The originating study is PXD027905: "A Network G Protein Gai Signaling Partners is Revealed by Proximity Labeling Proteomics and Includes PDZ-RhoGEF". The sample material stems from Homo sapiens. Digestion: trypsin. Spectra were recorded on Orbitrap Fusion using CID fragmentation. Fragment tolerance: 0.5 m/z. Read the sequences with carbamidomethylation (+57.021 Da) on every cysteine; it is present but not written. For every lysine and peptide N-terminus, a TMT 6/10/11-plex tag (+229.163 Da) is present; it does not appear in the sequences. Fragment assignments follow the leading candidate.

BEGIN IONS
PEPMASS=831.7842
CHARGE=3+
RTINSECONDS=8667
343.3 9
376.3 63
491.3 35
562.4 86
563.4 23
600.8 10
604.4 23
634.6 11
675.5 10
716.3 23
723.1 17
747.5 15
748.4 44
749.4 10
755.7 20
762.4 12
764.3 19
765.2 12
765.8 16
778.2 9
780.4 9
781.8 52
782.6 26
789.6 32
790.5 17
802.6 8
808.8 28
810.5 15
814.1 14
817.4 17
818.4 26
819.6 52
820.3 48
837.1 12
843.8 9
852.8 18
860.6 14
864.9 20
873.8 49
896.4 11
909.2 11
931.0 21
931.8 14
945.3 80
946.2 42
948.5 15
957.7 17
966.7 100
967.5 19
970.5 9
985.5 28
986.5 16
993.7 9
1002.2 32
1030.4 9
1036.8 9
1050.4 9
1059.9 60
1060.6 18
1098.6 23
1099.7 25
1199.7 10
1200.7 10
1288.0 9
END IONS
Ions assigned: 376.3 y1 +K; 562.4 y2 +W; 748.4 y4 +N[+0.9840]A; 819.6 y5 +A; 948.5 y6 +E; 604.4 y9++ +GTT; 343.3 b1 +I; 985.5 b6; 1098.6 b7 +L; 1199.7 b8 +T; 723.1 b11++ +SGT; 873.8 b14++ +TEA; 931.0 b15++ +N[+0.9840]; 966.7 b16++ +A; 1059.9 b17++ +W; 563.4 y2 isotope; 749.4 y4 isotope; 986.5 b6 isotope
Call: INTQWLLTSGTTEAN[+0.9840]AWK (prob. 0.90)
Explained intensity: 42% | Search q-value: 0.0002 | Protein match: Streptavidin (P22629) | Residues: 128-145 | Observed mass: 2492.331 Da